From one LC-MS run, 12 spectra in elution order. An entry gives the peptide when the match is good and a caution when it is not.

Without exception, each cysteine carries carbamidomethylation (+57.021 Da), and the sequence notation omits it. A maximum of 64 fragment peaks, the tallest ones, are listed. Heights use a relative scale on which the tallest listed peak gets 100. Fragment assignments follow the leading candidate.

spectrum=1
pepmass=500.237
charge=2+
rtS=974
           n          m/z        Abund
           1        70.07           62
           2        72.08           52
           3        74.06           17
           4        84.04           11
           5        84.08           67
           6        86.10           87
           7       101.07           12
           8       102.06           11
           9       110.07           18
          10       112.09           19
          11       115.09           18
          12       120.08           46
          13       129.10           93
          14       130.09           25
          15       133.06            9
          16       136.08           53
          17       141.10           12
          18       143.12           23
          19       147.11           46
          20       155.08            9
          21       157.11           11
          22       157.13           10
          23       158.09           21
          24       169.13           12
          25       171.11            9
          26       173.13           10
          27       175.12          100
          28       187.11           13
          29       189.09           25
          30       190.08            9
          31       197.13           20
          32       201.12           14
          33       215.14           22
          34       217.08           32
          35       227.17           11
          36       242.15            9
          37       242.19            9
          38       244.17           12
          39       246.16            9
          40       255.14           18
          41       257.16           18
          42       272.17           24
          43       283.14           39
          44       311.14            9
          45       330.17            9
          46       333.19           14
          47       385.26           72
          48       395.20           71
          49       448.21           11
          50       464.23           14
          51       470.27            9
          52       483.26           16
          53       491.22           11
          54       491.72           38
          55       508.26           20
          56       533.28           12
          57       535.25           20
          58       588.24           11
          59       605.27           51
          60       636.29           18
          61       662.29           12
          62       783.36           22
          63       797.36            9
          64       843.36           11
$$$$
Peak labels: 175.12 y1; 395.20 y3; 843.36 y7; 605.27 b5; 662.29 b6; 157.11 y1-H2O; 158.09 y1-NH3; 588.24 b5-NH3; 491.72 precursor-NH3(2+); 86.10 L/I immonium; 112.09 R-NH3 immonium; 136.08 Y immonium
Possible sequences:
- RLGM(diox)DGYR, probability 85%

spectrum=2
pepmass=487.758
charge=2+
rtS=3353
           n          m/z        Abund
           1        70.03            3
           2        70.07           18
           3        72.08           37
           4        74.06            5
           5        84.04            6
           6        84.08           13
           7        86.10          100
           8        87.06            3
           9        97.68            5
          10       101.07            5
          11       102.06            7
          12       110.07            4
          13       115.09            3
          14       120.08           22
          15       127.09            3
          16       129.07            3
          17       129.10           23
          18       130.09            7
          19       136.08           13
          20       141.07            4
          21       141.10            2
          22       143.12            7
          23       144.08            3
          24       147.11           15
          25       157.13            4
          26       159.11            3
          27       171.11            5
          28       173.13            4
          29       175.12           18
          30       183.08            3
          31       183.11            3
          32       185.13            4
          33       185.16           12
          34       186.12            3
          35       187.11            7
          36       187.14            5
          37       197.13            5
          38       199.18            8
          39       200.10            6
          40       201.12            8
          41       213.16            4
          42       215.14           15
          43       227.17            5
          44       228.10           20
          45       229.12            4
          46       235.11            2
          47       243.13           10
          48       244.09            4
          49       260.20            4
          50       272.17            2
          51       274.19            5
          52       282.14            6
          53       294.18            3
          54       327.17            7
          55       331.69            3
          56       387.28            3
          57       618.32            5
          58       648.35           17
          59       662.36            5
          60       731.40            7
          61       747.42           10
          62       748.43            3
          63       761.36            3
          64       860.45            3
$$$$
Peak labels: 175.12 y1; 274.19 y2; 648.35 y5; 747.42 y6; 228.10 b2; 327.17 b3; 200.10 a2; 72.08 V immonium; 74.06 T immonium; 86.10 L/I immonium; 87.06 N immonium
Possible sequences:
- (+26)-SNVCTLVR, probability 85%

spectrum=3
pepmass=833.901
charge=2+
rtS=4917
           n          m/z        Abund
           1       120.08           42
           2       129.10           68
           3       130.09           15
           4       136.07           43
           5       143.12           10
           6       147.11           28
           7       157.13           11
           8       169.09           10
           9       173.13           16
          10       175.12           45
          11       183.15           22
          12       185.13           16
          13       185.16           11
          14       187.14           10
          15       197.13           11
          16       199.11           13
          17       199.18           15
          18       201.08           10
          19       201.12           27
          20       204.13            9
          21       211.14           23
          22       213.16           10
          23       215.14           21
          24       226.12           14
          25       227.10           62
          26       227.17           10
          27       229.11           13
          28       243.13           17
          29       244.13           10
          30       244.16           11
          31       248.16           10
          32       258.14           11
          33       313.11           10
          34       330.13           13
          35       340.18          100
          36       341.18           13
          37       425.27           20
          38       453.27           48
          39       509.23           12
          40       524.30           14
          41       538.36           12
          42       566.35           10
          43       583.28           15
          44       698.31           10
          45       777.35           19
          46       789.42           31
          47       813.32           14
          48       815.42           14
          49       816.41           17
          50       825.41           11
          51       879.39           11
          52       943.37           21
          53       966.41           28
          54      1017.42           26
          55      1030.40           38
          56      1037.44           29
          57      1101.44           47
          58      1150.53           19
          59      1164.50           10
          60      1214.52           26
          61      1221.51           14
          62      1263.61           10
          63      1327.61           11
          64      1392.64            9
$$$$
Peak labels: 147.11 y1; 248.16 y2; 509.23 y4; 943.37 y8; 1030.40 y9; 1101.44 y10; 1214.52 y11; 1327.61 y12; 777.35 y14(2+); 211.14 b2; 340.18 b3; 453.27 b4; 566.35 b5; 129.10 y1-H2O; 130.09 y1-NH3; 966.41 y9-CH4SO; 1037.44 y10-CH4SO; 1150.53 y11-CH4SO; 1263.61 y12-CH4SO; 183.15 a2; 425.27 a4; 538.36 a5; 524.30 internal PELLA
Possible sequences:
- IPELLASGM(diox)VDNM(ox)TK, probability 85%

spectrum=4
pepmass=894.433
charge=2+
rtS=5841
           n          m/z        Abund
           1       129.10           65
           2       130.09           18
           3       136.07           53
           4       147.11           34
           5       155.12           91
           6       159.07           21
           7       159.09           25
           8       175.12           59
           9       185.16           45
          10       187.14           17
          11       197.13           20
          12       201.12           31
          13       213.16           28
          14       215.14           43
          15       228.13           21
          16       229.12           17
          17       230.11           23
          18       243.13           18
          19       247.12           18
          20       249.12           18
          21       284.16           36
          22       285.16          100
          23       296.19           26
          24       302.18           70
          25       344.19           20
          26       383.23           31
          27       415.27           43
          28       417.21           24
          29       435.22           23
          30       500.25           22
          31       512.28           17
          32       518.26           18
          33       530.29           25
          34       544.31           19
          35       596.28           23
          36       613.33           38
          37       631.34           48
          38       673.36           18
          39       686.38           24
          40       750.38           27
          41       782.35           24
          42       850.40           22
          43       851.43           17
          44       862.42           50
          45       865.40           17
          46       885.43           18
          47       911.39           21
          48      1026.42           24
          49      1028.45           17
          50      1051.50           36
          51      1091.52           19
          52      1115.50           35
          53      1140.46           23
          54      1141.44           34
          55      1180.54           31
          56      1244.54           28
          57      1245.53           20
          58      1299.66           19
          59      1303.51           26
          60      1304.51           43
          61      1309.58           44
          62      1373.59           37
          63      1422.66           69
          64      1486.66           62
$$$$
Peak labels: 175.12 y1; 750.38 y6; 865.40 y7; 1028.45 y8; 1115.50 y9; 1244.54 y10; 1373.59 y11; 1486.66 y12; 302.18 b2; 415.27 b3; 544.31 b4; 673.36 b5; 686.38 y6-CH4SO; 1051.50 y9-CH4SO; 1180.54 y10-CH4SO; 1309.58 y11-CH4SO; 1422.66 y12-CH4SO; 285.16 b2-NH3; 862.42 precursor-CH4SO(2+); 885.43 precursor-H2O(2+); 136.07 Y immonium
Possible sequences:
- (+26)-FKLEESYDM(ox)ESVLR, probability 85%

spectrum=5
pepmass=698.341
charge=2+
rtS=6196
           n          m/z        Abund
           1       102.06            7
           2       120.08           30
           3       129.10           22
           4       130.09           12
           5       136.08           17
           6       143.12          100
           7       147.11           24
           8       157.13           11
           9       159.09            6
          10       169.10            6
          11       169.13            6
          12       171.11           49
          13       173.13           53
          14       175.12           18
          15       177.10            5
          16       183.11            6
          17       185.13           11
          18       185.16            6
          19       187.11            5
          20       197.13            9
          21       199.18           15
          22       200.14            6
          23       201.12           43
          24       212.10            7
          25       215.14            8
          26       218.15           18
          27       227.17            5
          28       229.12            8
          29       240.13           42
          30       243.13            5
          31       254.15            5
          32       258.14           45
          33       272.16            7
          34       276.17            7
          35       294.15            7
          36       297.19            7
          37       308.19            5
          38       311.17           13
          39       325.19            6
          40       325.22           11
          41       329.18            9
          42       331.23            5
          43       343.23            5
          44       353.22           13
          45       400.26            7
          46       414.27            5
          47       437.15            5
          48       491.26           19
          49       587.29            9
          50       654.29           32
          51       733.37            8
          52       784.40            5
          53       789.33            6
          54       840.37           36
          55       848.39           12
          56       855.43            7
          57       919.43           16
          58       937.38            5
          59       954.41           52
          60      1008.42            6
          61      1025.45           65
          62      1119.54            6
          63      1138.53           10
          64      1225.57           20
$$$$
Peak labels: 147.11 y1; 218.15 y2; 331.23 y3; 491.26 y4; 654.29 y5; 840.37 y6; 954.41 y7; 1025.45 y8; 1138.53 y9; 1225.57 y10; 171.11 b2; 258.14 b3; 129.10 y1-H2O; 130.09 y1-NH3; 200.14 y2-H2O; 201.12 y2-NH3; 937.38 y7-NH3; 1008.42 y8-NH3; 240.13 b3-H2O; 353.22 b4-H2O; 143.12 a2; 157.13 internal LA-CO; 185.13 internal LA; 254.15 internal SLA-H2O; 272.16 internal SLA; 437.15 internal M(diox)CL; 159.09 W immonium
Possible sequences:
- GISLANWM(diox)CLAK, probability 90%

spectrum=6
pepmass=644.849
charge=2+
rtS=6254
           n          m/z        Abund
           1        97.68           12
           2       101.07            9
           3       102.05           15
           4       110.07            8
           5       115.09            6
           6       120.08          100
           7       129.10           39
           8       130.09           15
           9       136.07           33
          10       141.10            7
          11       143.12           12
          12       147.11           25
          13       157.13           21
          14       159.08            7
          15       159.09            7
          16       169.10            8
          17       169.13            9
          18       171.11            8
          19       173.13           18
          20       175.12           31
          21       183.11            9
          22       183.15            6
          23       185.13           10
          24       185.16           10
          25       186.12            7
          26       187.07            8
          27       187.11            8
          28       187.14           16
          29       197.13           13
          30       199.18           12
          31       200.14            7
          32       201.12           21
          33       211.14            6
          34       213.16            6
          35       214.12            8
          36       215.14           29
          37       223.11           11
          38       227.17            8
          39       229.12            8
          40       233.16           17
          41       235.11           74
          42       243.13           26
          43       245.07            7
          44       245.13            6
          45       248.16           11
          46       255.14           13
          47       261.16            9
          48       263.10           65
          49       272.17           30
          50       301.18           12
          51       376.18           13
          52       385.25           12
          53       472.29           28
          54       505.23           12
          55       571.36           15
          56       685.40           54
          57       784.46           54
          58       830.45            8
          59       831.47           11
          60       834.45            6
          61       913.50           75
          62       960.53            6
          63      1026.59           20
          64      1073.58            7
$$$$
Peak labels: 175.12 y1; 272.17 y2; 385.25 y3; 472.29 y4; 571.36 y5; 685.40 y6; 784.46 y7; 913.50 y8; 1026.59 y9; 263.10 b2; 376.18 b3; 505.23 b4; 255.14 y2-NH3; 235.11 a2; 169.10 internal VS-H2O; 173.13 internal SL-CO; 183.11 internal SL-H2O; 183.15 internal LP-CO; 186.12 internal VN-CO; 187.11 internal VS; 201.12 internal SL; 211.14 internal LP; 214.12 internal VN; 215.14 internal IE-CO; 229.12 internal EV; 233.16 internal FI-CO; 243.13 internal IE; 261.16 internal FI; 102.05 E immonium; 120.08 F immonium
Possible sequences:
- DFIEVNVSLPR, probability 99%

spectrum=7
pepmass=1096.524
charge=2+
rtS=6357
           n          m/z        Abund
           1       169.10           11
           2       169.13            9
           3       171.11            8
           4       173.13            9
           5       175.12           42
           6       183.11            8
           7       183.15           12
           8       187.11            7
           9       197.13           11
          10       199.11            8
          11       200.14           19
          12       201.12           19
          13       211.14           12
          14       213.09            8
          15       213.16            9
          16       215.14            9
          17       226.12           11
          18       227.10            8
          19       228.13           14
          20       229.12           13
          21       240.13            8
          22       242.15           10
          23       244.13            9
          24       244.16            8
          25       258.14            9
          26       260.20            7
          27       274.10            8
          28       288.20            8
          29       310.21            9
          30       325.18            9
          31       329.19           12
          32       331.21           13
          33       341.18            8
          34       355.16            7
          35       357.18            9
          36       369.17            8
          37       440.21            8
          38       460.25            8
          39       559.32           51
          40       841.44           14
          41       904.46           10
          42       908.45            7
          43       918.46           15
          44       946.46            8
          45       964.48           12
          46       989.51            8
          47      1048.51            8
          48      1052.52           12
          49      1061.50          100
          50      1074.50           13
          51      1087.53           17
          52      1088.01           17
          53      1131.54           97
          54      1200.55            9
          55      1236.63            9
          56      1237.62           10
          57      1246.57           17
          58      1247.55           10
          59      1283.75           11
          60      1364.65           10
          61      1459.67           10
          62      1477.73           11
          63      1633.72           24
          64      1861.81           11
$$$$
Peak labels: 175.12 y1; 331.21 y3; 460.25 y4; 559.32 y5; 1131.54 y9; 1246.57 y10; 1459.67 y13; 946.46 b9; 1061.50 b10; 1633.72 b14; 1861.81 b16; 329.19 a3; 1087.53 precursor-H2O(2+); 1088.01 precursor-NH3(2+); 201.12 internal VE-CO; 229.12 internal VE
Possible sequences:
- AREQTFGGVN(deam)YFFDVEVGR, probability 90%

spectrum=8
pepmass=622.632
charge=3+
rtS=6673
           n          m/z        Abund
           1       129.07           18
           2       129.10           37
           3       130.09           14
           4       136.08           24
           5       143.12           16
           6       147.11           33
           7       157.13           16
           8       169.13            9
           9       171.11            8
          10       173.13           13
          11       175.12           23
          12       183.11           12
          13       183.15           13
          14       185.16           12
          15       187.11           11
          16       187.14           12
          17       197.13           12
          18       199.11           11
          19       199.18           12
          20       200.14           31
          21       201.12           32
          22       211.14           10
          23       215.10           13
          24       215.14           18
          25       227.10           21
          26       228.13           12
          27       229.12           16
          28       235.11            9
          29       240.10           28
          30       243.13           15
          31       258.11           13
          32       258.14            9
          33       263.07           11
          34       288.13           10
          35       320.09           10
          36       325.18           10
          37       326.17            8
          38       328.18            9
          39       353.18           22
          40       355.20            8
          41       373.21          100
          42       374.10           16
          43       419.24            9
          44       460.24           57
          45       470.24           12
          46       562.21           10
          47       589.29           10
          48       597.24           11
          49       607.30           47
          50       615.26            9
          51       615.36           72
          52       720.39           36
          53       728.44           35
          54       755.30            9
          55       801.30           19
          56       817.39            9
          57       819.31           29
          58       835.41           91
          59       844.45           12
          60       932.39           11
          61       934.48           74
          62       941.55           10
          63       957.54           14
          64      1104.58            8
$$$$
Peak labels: 147.11 y1; 373.21 y3; 187.11 y3(2+); 460.24 y4; 607.30 y5; 720.39 y6; 835.41 y7; 934.48 y8; 1104.58 y10; 258.11 b2; 615.26 b5; 819.31 b7; 932.39 b8; 129.10 y1-H2O; 130.09 y1-NH3; 258.14 y2-H2O; 355.20 y3-H2O; 589.29 y5-H2O; 240.10 b2-H2O; 353.18 b3-H2O; 597.24 b5-H2O; 801.30 b7-H2O; 143.12 internal GL-CO; 171.11 internal GL; 199.11 internal PE-CO; 201.12 internal DL-CO; 215.10 internal VD; 215.14 internal LQ(deam)-CO; 227.10 internal PE; 229.12 internal DL; 235.11 internal FS; 243.13 internal LQ(deam); 263.07 internal DM(ox); 320.09 internal DM(ox)G; 328.18 internal LVD
Possible sequences:
- EQLQ(deam)DM(ox)GLVDLFSPEK, probability 98%

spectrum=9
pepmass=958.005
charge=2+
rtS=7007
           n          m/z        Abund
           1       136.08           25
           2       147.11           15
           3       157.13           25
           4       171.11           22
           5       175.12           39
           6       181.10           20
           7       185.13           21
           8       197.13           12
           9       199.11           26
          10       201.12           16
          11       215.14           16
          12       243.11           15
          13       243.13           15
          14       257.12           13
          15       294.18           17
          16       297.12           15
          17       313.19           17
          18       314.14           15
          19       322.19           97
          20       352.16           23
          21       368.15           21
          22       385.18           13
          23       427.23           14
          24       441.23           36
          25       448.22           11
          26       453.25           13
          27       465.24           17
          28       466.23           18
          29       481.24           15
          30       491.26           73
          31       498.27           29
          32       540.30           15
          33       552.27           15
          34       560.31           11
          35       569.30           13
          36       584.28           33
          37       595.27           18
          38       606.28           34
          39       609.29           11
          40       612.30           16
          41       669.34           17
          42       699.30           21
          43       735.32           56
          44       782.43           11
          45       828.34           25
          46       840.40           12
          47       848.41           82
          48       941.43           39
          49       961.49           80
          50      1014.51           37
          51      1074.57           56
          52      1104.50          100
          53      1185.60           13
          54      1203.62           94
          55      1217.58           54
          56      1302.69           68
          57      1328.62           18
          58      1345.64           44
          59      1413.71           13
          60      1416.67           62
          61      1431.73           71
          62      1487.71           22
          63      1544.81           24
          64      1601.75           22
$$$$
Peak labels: 175.12 y1; 1203.62 y10; 1302.69 y11; 257.12 b3; 1185.60 y10-H2O
Possible sequences:
- NAANGLAVGTKQEDEIKR isolated at M+1, probability 25%
- DLSM(ox)IVLLPN(deam)EIDGLQK, probability 15%
The fragments do not clearly separate these candidates.

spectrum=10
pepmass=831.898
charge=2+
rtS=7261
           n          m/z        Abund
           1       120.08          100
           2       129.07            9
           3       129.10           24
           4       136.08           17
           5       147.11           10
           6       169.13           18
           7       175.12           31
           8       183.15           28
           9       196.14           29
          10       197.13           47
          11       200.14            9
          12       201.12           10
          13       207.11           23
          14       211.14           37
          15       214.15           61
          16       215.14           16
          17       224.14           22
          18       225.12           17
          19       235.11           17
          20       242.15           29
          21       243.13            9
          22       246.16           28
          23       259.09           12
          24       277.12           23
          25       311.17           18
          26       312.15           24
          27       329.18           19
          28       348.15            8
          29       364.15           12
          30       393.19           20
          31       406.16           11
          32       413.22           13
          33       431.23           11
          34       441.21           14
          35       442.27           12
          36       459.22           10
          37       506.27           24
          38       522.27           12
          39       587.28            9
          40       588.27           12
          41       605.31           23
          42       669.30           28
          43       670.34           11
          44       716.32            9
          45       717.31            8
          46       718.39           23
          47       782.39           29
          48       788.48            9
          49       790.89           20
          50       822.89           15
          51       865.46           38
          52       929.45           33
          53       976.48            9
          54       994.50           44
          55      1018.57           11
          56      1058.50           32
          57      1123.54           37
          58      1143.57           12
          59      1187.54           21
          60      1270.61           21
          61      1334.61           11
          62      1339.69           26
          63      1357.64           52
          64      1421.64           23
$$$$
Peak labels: 175.12 y1; 246.16 y2; 393.19 y3; 506.27 y4; 669.30 y5; 782.39 y6; 929.45 y7; 1058.50 y8; 1187.54 y9; 1334.61 y10; 1421.64 y11; 242.15 b2; 329.18 b3; 442.27 y4-CH4SO; 605.31 y5-CH4SO; 718.39 y6-CH4SO; 865.46 y7-CH4SO; 994.50 y8-CH4SO; 1123.54 y9-CH4SO; 1270.61 y10-CH4SO; 1357.64 y11-CH4SO; 224.14 b2-H2O; 225.12 b2-NH3; 311.17 b3-H2O; 312.15 b3-NH3; 459.22 b4-NH3; 587.28 b5-H2O; 716.32 b6-H2O; 717.31 b6-NH3; 976.48 b8-H2O; 214.15 a2; 822.89 precursor-H2O(2+); 201.12 internal LS; 207.11 internal SF-CO; 235.11 internal SF; 259.09 internal EE; 277.12 internal FE; 364.15 internal SFE; 406.16 internal FEE; 120.08 F immonium
Possible sequences:
- QLSFEEFIM(diox)LM(ox)AR, probability 90%

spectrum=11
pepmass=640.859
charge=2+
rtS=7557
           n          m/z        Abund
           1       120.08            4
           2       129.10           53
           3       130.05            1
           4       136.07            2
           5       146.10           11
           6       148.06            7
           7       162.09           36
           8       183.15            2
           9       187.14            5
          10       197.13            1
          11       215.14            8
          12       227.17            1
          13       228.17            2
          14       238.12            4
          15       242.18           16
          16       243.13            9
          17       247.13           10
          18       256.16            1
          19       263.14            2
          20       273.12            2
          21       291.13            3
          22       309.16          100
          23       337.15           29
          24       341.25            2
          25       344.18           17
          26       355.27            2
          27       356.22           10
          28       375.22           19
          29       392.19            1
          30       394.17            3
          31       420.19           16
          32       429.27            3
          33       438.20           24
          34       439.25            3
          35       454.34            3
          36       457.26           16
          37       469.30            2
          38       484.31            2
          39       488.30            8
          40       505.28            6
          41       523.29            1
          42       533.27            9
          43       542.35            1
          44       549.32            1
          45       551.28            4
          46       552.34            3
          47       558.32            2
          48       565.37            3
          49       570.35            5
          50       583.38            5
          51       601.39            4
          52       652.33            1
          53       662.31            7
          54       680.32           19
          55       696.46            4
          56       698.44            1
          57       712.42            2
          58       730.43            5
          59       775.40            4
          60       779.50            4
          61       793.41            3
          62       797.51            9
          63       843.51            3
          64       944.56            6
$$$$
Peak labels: 148.06 y1; 247.13 y2; 375.22 y3; 488.30 y4; 601.39 y5; 730.43 y6; 843.51 y7; 944.56 y8; 337.15 b2; 438.20 b3; 551.28 b4; 680.32 b5; 793.41 b6; 130.05 y1-H2O; 583.38 y5-H2O; 712.42 y6-H2O; 420.19 b3-H2O; 533.27 b4-H2O; 662.31 b5-H2O; 775.40 b6-H2O; 558.32 b9-H2O(2+); 146.10 a1; 309.16 a2; 523.29 a4; 652.33 a5; 187.14 internal TI-CO; 197.13 internal TI-H2O; 215.14 internal TI; 227.17 internal IL; 228.17 internal KV; 242.18 internal LK; 243.13 internal IE; 341.25 internal LKV; 344.18 internal TIE; 355.27 internal ILK; 356.22 internal IEI; 454.34 internal ILKV; 457.26 internal TIEI; 469.30 internal IEIL; 484.31 internal EILK; 120.08 F immonium; 136.07 Y immonium
Possible sequences:
- (+26)-FYTIEILKVE, probability 85%

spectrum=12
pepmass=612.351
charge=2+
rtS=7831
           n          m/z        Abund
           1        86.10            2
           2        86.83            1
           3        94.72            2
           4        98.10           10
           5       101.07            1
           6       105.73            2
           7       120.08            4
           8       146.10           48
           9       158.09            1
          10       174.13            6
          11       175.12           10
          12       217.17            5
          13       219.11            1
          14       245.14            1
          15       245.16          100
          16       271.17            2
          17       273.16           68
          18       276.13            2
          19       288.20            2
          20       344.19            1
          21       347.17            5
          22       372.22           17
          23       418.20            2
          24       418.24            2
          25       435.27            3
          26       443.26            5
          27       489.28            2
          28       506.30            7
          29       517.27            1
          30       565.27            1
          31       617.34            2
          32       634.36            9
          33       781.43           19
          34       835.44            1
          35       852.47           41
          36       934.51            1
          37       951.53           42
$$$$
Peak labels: 175.12 y1; 288.20 y2; 435.27 y3; 506.30 y4; 634.36 y5; 781.43 y6; 852.47 y7; 951.53 y8; 273.16 b2; 372.22 b3; 443.26 b4; 158.09 y1-NH3; 271.17 y2-NH3; 418.24 y3-NH3; 489.28 y4-NH3; 617.34 y5-NH3; 835.44 y7-NH3; 934.51 y8-NH3; 98.10 a1; 245.16 a2; 219.11 internal AF; 276.13 internal FQ; 347.17 internal AFQ; 418.20 internal AFQA; 86.10 L/I immonium; 101.07 Q immonium; 120.08 F immonium
Possible sequences:
- (+26)-VFVAFQAFLR, probability 85%

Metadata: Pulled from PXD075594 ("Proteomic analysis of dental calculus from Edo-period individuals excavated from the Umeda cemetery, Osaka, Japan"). Origin (species): Homo sapiens. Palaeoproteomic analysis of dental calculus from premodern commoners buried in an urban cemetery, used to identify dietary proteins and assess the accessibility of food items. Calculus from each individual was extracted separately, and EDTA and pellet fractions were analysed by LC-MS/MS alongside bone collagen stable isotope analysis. Calculus (<10 mg) decalcified with EDTA (Tryps-IN protocol); EDTA supernatant and washed pellet fractions digested with trypsin and Lys-C, C18 StageTip cleanup; LC-MS/MS on Orbitrap Q Exactive Plus. Sample conditions: material: dental calculus (archaeological). The protein sample was treated with trypsin for digestion. These are HCD spectra acquired on Q Exactive Plus.